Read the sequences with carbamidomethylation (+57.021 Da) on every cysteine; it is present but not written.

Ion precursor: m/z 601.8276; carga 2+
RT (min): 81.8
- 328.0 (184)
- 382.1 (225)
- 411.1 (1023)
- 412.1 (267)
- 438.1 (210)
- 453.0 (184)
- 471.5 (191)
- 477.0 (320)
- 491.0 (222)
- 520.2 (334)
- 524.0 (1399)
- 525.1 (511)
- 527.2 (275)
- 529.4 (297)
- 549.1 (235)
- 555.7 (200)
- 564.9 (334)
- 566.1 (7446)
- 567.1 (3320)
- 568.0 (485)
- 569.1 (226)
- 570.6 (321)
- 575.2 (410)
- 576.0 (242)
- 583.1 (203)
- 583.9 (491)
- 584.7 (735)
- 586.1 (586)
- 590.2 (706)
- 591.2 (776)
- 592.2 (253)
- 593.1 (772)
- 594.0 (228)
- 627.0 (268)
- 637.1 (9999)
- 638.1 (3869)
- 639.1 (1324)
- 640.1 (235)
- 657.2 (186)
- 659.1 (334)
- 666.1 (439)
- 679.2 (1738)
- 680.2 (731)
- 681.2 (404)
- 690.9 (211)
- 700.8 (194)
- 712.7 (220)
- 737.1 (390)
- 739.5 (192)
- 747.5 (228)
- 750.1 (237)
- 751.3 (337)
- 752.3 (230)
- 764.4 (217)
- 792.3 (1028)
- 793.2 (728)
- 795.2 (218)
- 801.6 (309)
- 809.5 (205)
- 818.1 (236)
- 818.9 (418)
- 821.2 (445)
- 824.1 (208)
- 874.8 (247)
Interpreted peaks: no ion series assigned
Match: unknown

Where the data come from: Proteolysis was carried out with trypsin. The fragments were produced by CID. MS2 resolution: low (0.5 m/z tolerance).